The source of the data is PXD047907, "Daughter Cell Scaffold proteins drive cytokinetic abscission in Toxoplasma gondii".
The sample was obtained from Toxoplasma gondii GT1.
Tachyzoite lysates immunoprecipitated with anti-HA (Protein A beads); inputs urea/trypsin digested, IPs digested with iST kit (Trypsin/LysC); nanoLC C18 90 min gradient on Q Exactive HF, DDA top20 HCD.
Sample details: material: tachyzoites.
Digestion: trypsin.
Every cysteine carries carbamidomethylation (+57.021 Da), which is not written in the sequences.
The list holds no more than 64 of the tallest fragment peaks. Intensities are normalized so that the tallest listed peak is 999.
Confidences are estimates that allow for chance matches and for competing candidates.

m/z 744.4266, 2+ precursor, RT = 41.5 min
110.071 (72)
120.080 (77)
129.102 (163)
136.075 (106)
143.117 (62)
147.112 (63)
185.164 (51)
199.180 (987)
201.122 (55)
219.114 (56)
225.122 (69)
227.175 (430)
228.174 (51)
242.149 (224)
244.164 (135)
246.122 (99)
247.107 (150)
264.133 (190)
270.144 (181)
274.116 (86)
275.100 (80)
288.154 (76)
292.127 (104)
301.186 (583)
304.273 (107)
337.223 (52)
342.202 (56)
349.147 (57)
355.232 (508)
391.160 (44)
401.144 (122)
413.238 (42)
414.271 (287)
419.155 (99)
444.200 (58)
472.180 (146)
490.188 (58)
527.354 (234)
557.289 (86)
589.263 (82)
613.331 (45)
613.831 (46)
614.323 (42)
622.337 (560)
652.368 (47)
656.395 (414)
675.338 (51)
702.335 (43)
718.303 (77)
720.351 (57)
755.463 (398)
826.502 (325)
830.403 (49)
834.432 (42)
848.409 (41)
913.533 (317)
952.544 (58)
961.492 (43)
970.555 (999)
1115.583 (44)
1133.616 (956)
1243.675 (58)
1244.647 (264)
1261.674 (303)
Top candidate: IIQYGSAVELIGPK, probability 0.99
Modifications: none | Elemental formula: C69H114N16O20 | Calculated monoisotopic mass: 1486.8395 Da | Error: -0.6 ppm | Matched intensity: 78% | Bonds covered: 12 of 13 | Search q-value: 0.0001 | From protein: NAD/NADP octopine/nopaline dehydrogenase, alpha-helical domain-containing protein (TGGT1_290200, S7VXT3) | Taxon: Toxoplasma gondii | Neutral mass: 1486.839 Da | Order not shown by the fragments: none
Peak annotations:
y1-H2O	129.102
imm. Y	136.075
y1	147.112
a2	199.180
b2	227.175
int. IQ	242.149
y2	244.164
int. QY-CO	264.133
int. QY	292.127
y3	301.186
b3-H2O	337.223
int. VEL	342.202
int. QYG	349.147
b3	355.232
int. AVEL	413.238
y4	414.271
y5	527.354
y12-H2O(2+)	622.337
y6	656.395
y7	755.463
y8	826.502
y9	913.533
y10-H2O	952.544
b9	961.492
y10	970.555
y11	1133.616
y12-H2O	1243.675
y12-NH3	1244.647
y12	1261.674